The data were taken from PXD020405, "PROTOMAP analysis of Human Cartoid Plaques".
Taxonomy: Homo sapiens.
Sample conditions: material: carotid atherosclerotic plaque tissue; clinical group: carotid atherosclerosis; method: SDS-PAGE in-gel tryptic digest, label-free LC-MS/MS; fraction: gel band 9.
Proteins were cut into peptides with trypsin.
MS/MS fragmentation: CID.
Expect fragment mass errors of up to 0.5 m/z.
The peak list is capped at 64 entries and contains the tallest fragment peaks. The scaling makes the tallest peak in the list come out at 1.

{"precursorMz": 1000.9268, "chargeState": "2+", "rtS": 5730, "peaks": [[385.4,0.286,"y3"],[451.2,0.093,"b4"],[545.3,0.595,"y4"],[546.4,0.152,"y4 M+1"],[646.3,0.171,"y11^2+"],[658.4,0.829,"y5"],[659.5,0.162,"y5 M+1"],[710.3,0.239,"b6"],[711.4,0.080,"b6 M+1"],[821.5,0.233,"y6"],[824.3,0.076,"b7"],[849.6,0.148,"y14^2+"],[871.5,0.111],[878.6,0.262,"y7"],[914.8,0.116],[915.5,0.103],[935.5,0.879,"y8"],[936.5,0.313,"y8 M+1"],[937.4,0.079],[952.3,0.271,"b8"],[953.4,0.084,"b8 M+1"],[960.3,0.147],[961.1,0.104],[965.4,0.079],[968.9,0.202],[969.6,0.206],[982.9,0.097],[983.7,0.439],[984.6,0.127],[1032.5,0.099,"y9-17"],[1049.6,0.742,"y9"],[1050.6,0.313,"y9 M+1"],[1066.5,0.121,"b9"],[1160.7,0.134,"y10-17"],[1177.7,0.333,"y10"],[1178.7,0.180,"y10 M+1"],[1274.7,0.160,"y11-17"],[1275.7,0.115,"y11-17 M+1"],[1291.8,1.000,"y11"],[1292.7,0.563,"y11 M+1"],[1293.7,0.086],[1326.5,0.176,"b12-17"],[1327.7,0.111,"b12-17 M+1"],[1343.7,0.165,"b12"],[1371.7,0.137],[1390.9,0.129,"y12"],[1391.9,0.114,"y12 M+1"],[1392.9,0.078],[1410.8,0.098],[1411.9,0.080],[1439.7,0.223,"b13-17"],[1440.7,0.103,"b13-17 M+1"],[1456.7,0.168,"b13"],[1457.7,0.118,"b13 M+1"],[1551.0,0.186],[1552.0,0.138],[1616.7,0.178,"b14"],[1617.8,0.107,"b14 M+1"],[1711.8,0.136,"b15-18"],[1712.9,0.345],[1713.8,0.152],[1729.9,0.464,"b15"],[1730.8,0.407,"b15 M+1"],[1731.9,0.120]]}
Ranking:
  GDMM[Oxidation]C[Carbamidomethyl]VNQNGGYLC[Carbamidomethyl]IPR (confidence 80%)
  GDM[Oxidation]MC[Carbamidomethyl]VNQNGGYLC[Carbamidomethyl]IPR (confidence 15%)
Protein match: Fibulin-5 (FBLN5, Q9UBX5)